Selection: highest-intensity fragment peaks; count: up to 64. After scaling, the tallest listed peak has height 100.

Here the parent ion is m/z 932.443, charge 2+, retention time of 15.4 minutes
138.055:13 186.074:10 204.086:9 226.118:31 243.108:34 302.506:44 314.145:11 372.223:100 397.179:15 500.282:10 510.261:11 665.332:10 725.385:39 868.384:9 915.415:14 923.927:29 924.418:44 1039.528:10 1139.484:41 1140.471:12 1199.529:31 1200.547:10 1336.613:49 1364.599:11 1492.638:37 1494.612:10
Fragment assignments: y3 (372.22) | y4 (500.28) | y6 (725.39) | y9 (1039.53) | y10 (1199.53) | y11 (1336.61) | b2 (243.11) | b3 (314.15) | b6 (665.33) | b10 (1139.48) | b12 (1364.60) | b13 (1492.64) | b4-H2O (397.18) | b5-H2O (510.26) | precursor-NH3 2+ (923.93) | int. QP (226.12)
Rank 1: NQATIHC(+57.02)GEQPQQPQK (firm)
Modifications: carbamidomethylation on C7; Molecular formula: C76H122N26O27S; Monoisotopic mass: 1862.8693 Da; Cleavages seen: 8 of 15; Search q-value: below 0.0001; Order not fixed by the main ion series: N1-Q2, T4-I5, G8-Q10, P11-Q12, P14-K16

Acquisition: Species: Nasonia vitripennis. Proteins were cut into peptides with trypsin. Which instrument? Q Exactive HF.